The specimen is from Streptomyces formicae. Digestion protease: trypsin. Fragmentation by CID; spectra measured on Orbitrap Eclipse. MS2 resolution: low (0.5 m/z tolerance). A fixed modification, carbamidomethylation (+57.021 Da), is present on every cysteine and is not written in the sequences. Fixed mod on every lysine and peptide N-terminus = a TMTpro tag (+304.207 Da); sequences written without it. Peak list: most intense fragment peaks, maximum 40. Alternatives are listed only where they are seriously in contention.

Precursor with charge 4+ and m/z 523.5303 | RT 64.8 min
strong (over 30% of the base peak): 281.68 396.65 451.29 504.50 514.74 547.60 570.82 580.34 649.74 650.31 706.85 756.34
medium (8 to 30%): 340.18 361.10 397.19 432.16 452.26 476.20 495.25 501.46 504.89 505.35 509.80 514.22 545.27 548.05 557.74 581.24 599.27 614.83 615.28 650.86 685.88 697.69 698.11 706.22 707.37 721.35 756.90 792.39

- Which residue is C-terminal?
  Lysine, written K.

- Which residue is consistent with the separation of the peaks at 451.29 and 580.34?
  Measured gap 129.05 versus residue mass 129.04: a match to glutamate (E).

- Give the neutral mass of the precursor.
  2090.092 Da. Working: subtract the proton mass 1.00728 from the m/z, then multiply by 4.

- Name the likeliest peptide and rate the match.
  ETWAANYGSQVEK (very high, 99%)

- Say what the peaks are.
  340.18 -> y3^2, 451.29 -> y1, 452.26 -> y1 isotope, 476.20 -> y6^2, 557.74 -> y7^2, 570.82 -> b7^2, 580.34 -> y2, 581.24 -> y2 isotope, 599.27 -> b8^2, 614.83 -> y8^2, 650.31 -> y9^2, 685.88 -> y10^2, 706.85 -> b10^2, 721.35 -> b3, 756.34 -> b11^2, 792.39 -> b4